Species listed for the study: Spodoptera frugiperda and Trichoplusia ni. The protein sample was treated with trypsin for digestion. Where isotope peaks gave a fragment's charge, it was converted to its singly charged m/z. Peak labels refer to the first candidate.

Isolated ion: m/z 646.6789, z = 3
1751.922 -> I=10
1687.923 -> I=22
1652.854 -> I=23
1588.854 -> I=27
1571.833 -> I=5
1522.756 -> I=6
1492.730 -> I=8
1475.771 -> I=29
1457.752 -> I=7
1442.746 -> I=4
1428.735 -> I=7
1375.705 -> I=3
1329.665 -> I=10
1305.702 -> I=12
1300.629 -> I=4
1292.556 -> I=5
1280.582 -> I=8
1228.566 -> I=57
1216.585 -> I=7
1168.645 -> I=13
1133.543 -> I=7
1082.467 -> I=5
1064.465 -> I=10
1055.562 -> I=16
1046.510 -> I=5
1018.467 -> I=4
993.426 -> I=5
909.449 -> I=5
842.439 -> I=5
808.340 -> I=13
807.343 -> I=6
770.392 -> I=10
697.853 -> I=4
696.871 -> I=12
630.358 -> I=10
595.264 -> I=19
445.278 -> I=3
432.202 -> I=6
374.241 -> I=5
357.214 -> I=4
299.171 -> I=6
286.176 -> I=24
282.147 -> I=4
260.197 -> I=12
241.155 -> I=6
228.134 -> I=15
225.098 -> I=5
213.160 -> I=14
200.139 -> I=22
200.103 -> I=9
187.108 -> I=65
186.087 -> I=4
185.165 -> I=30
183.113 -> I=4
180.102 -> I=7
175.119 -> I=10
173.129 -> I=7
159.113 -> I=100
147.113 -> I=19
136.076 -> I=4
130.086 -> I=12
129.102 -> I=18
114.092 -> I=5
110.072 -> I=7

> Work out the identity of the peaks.
immonium H: 110.072
y1-H2O: 129.102
y1-NH3: 130.086
y1: 147.113
a2: 159.113
int. VL-CO: 185.165
int. GQ: 186.087
b2: 187.108
int. QA: 200.103
int. NL-CO: 200.139
int. VL: 213.160
int. SH: 225.098
int. NL: 228.134
y2: 260.197
b3: 286.176
int. ANL: 299.171
y3-NH3: 357.214
y3: 374.241
y4: 445.278
y6: 630.358
y13++: 696.871
b7: 770.392
y8: 842.439
y10: 1055.562
y11: 1168.645
y12: 1305.702
y13-NH3: 1375.705
y14-CH4SO: 1475.771
y14-NH3: 1522.756
y15-CH4SO: 1588.854
y15: 1652.854
y16-CH4SO: 1687.923
y16: 1751.922

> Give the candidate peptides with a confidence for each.
SVVLM[+15.9949]SHLGRPDGQANLK
Estimated probability: 99%
Alternatives: n/a

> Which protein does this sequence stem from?
Phosphoglycerate kinase (LOC118262502, A0A0K2CTV7, Spodoptera frugiperda), residues 56 to 73 (other genes whose proteins hold it: 1).

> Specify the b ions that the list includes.
b2, b3 and b7.

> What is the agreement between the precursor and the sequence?
Referenced to the computed m/z of 646.6790, the error is -0.2 ppm.

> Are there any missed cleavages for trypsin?
Missed cleavages: none.